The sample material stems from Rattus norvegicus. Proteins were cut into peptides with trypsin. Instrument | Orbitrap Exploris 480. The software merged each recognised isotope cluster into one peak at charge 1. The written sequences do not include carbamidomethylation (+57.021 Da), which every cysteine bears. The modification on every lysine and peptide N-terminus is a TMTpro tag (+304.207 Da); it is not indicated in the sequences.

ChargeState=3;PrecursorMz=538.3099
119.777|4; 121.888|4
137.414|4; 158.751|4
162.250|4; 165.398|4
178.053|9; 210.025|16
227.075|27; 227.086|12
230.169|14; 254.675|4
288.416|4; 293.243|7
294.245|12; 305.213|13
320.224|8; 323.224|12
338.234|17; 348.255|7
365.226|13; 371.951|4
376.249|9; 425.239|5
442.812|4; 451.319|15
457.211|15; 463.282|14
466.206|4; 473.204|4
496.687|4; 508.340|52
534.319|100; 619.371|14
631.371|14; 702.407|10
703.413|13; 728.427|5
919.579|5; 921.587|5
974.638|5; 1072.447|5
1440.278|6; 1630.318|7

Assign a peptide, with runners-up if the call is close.
ASAPATSSQGK - near certain

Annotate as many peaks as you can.
y2^2 (254.675), tag ion (305.213), a1 (348.255), b1 (376.249), y1 (451.319), b2 (463.282), y2 (508.340), b3 (534.319), y3-17 (619.371), b4 (631.371), b5 (702.407)

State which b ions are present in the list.
b1, b2, b3, b4 and b5.

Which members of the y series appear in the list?
y1 and y2.